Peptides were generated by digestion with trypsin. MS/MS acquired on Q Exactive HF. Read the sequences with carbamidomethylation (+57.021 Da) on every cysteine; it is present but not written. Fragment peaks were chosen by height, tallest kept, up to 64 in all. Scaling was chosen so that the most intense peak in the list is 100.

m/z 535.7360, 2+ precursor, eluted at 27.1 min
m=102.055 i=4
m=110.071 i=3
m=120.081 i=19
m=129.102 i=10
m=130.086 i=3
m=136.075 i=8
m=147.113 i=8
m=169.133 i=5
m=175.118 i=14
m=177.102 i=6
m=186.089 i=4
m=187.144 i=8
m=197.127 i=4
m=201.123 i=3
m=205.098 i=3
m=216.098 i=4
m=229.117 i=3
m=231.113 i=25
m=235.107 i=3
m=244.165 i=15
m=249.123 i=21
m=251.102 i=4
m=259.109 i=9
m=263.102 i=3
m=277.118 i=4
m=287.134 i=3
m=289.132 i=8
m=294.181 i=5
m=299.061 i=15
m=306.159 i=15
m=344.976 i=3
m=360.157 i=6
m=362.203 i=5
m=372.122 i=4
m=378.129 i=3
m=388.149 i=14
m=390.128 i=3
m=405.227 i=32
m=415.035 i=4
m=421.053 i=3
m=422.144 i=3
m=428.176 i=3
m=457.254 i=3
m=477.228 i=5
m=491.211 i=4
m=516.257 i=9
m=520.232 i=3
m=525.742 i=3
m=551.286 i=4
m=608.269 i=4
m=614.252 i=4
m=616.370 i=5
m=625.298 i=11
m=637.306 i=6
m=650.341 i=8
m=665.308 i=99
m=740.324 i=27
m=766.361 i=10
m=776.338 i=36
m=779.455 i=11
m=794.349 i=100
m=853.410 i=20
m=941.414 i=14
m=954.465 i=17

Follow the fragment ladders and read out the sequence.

The precursor has m/z 535.7360 and charge 2+, which gives a neutral mass of 1069.457 Da.

From a start of water plus a proton (19.018), the y ions read from the C-terminal end:
y1 175.118: +156.100 = R
y2 306.159: +131.041 = M
y3 405.227: +99.068 = V
y5 665.308: +260.081 = perhaps E + M (order unknown)
y6 794.349: +129.041 = E
y7 941.414: +147.065 = F
Going from the last y ion to the whole peptide (MH+): 129.05 = E

So far the sequence reads EFE[260.081]VMR, with masses in place of the unread parts.

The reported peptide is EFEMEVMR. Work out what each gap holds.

The gap of 260.081 is ME, calculated 260.083.
Its calculated mass is 1069.457 Da, and the precursor gives 1069.457.

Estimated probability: 99%
Matched peaks: 102.055 (a1+) | 120.081 (imm(F)) | 175.118 (y1+) | 201.123 (EV-CO internal) | 229.117 (EV internal) | 249.123 (a2+) | 259.109 (b2-H2O+) | 277.118 (b2+) | 289.132 (y2-NH3+) | 306.159 (y2+) | 360.157 (MEV internal) | 388.149 (b3-H2O+) | 405.227 (y3+) | 516.257 (y4-H2O+) | 665.308 (y5+) | 776.338 (y6-H2O+) | 794.349 (y6+) | 941.414 (y7+)